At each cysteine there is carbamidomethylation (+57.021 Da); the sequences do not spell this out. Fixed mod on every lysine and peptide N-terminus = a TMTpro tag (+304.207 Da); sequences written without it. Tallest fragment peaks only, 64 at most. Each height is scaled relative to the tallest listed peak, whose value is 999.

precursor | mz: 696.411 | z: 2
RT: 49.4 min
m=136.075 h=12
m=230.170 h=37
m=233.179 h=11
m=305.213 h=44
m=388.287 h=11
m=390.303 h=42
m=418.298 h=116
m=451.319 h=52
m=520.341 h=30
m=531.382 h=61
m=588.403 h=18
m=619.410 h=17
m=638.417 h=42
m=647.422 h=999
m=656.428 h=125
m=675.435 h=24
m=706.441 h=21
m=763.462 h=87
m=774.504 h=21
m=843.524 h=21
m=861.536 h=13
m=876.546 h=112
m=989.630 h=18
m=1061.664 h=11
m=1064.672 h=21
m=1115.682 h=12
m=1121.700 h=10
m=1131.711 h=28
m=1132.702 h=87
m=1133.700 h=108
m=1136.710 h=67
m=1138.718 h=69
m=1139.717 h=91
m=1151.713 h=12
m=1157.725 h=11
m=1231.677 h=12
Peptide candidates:
  IIGSVS[Phospho]K [firm, 99%]
Mods: phosphorylation on S6 | Theoretical neutral mass: 1390.8082 Da | Bonds covered: 6 of 6 | Precursor neutral mass: 1390.807 Da | Residues whose order the peaks leave open: none
Identified fragments: 647.422 -> p-H3PO4(2+), 418.298 -> b1, 876.546 -> y6-H3PO4, 763.462 -> y5-H3PO4, 531.382 -> b2, 451.319 -> y1, 305.213 -> intact tag, 390.303 -> a1, 520.341 -> y2-H3PO4, 675.435 -> b4, 843.524 -> b6-H3PO4, 706.441 -> y4-H3PO4, 774.504 -> b5, 588.403 -> b3, 619.410 -> y3-H3PO4

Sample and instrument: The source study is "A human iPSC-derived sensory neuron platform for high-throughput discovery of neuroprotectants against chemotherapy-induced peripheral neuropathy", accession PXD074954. Species sampled: Homo sapiens. Recorded for this sample: run type: fraction series; extract: Fe-NTA phosphopeptide enrichment; fraction: 7. Protease: trypsin. Instrument used: Orbitrap Ascend. Fragmentation used: HCD.